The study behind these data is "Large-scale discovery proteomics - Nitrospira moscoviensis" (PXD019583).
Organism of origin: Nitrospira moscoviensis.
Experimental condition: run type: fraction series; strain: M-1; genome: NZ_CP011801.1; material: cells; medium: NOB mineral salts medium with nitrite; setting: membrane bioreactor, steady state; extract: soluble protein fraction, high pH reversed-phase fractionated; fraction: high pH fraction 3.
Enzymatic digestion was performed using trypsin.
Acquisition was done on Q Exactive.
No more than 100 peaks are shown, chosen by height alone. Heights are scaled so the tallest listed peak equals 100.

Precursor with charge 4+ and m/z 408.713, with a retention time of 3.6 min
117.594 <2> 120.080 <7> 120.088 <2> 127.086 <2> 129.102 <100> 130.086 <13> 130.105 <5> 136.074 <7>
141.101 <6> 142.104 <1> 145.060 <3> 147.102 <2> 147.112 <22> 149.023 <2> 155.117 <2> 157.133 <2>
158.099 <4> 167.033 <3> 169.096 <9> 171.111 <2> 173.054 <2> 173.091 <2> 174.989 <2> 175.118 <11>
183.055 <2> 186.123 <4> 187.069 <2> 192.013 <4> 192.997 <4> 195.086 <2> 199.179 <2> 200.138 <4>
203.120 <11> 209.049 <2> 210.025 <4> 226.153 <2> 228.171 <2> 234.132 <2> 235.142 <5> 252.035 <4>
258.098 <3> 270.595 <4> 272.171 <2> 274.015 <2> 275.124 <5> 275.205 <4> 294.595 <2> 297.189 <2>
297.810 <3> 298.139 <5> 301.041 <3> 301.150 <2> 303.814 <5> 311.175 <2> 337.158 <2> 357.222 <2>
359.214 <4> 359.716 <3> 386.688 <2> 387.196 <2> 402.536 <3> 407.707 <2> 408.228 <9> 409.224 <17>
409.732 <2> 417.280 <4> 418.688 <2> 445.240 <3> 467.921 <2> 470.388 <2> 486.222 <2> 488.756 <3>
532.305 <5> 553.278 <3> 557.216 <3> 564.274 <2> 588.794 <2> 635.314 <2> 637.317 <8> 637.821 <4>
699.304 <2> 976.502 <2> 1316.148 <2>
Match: MVKPAESGDGKDAAKK
ID confidence: secure, 99%
Monoisotopic mass: 1630.8349 Da | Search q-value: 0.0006 | Source protein: ATP-dependent Clp protease proteolytic subunit (clpP, A0A0K2G6Z7) | Taxon: Nitrospira moscoviensis | Residues whose order the peaks leave open: M1-V2, G8-K11
Ions assigned: 129.10 [y1-H2O+], 147.11 [y1+], 130.09 [y1-NH3+], 203.12 [a2+], 637.32 [y13++], 532.31 [y5+], 298.14 [internal PAE], 130.11 [y1-H2O+ isotope], 637.82 [y13++ isotope], 417.28 [y4+], 275.21 [y2+], 359.21 [b3+], 488.76 [y10++], 553.28 [y11++], 445.24 [y9++], 557.22 [internal PAESGD], 976.50 [y10+], 588.79 [y12++], 301.15 [internal DGK], 297.19 [internal KPA], 467.92 [y14+++]